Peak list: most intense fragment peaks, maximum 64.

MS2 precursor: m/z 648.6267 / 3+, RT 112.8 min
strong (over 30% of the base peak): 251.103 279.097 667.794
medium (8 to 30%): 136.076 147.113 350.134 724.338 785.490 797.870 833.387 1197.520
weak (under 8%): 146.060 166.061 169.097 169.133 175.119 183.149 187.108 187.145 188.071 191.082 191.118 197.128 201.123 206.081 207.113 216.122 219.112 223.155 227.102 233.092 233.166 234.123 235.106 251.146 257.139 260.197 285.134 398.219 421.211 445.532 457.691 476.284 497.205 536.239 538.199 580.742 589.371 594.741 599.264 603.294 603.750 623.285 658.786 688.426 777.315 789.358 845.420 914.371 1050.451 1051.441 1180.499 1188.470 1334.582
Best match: DYAFIHFN[Deamidated]ERDDC[Carbamidomethyl]LK (prob. 75%) or another sequence or form (prob. 25%)
Peak identities: 136.076 immonium Y | 147.113 y1 | 191.118 internal-AF-CO | 207.113 internal-YA-CO | 219.112 internal-AF | 235.106 internal-YA | 251.103 a2 | 257.139 internal-HF-CO | 260.197 y2 | 279.097 b2 | 285.134 internal-HF | 350.134 b3 | 398.219 internal-FIH | 497.205 b4 | 599.264 y9++ | 658.786 y10-H2O++ | 667.794 y10++ | 724.338 y11++ | 789.358 y6-NH3 | 797.870 y12++ | 833.387 y13++ | 1050.451 y8 | 1180.499 y9-NH3 | 1197.520 y9 | 1334.582 y10

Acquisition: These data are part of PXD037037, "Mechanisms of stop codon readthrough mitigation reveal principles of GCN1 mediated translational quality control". Species listed for the study: Caenorhabditis elegans and Homo sapiens. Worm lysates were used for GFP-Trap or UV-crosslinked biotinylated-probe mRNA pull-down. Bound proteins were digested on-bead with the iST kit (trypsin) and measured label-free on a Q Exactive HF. Enzyme used for proteolysis: trypsin. Precursors were fragmented using HCD; instrument: Q Exactive HF.